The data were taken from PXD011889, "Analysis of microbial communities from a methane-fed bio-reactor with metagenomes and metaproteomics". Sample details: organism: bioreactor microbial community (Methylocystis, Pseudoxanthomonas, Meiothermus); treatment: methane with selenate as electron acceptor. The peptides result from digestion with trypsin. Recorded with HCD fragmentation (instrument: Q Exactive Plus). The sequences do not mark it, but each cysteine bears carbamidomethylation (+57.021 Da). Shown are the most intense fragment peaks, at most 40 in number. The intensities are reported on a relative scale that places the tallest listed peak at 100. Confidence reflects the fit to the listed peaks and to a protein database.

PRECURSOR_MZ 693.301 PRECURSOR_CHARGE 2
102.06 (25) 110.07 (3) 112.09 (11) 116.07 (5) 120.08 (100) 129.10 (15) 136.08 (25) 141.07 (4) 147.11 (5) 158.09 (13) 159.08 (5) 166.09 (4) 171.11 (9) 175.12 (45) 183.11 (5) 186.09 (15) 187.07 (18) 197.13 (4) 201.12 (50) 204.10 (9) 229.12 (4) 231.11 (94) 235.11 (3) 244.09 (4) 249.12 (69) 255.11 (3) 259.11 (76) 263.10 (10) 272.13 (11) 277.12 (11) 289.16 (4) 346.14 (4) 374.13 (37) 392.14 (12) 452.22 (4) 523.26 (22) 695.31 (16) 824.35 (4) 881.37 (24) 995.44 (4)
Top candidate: EFDLGEGDAYNR
Reliability: about even, 50%
Other possibilities: EFDIGEGDAYNR [about even, 50%]
Leucine and isoleucine cannot be told apart here.
Neutral mass: 1384.587 Da
Fragment assignments for the first candidate: 102.06 a1; 112.09 Imm-R-NH3; 120.08 Imm-F; 136.08 Imm-Y; 158.09 y1-NH3; 159.08 internal-GE-CO; 171.11 internal-LG; 175.12 y1; 187.07 internal-GE; 201.12 internal-DL-CO; 229.12 internal-DL; 235.11 internal-AY; 244.09 internal-GEG; 249.12 a2; 259.11 b2-H2O; 263.10 internal-FD; 272.13 y2-NH3; 277.12 b2; 289.16 y2; 374.13 b3-H2O; 392.14 b3; 452.22 y3; 523.26 y4; 695.31 y6; 824.35 y7; 881.37 y8